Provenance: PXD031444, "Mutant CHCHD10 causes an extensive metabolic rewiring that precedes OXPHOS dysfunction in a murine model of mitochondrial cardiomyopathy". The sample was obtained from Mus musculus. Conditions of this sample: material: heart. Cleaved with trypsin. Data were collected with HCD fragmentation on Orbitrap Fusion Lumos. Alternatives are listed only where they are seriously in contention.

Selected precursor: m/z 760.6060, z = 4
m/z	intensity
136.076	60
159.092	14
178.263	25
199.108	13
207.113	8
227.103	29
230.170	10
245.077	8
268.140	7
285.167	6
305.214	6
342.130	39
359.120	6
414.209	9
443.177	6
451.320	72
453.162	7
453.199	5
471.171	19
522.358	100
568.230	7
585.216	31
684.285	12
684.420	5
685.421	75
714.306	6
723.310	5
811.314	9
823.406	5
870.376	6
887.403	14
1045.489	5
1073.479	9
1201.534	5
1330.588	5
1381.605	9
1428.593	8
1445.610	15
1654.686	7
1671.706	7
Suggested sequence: QREPTM[Oxidation]QWQEDPEPEDENVYAK[TMTpro] (more likely than not, 80%); QREP[Oxidation]TMQWQEDPEPEDENVYAK[TMTpro] (less likely, 20%)
Protein: NADH dehydrogenase [ubiquinone] 1 beta subcomplex subunit 11, mitochondrial (Ndufb11, O09111); Location: 46-67
Labelled peaks (top candidate):
- y2, 522.358
- y3, 685.421
- y1, 451.320
- imm Y, 136.076
- EDP internal, 342.130
- PEDEN internal, 585.216
- EP internal, 227.103
- EDPE internal, 471.171
- b11, 1445.610
- imm W, 159.092
- b7, 887.403
- PT internal, 199.108
- PEDENV internal, 684.285
- b8, 1073.479
- b3, 414.209
- b11-CH4SO, 1381.605
- b11-NH3, 1428.593
- ED internal, 245.077
- b2-NH3, 268.140
- b13, 1671.706
- b13-NH3, 1654.686
- b2, 285.167
- cleaved tag, 305.214
- DEN internal, 359.120
- b7-NH3, 870.376
- b11-H2O++, 714.306
- b11++, 723.310
- b7-CH4SO, 823.406
- PEPE internal, 453.199
- b10, 1330.588
- b9, 1201.534
- a8, 1045.489